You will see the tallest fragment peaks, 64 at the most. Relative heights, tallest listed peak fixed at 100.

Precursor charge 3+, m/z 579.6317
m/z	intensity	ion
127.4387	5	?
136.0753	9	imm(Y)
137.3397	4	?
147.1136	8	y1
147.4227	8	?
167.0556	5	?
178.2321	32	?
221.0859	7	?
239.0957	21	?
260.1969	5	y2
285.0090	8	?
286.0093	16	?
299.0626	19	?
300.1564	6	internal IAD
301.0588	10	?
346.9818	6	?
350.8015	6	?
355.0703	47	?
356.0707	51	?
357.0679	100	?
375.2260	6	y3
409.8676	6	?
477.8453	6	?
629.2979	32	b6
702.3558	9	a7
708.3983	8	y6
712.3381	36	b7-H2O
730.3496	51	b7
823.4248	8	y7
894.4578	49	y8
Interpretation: RQSAGETIADYVADLK, 99%
Mods: none; Chemical formula: C74H121N21O27; Theoretical neutral mass: 1735.8741 Da; Error: -0.5 ppm; Share of listed intensity explained: 39%; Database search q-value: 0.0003; Observed mass: 1735.873 Da

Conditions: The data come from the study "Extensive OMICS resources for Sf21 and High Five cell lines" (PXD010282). The study's record names Spodoptera frugiperda and Trichoplusia ni. Enzymatic digestion was performed using trypsin. The software merged each recognised isotope cluster into one peak at charge 1.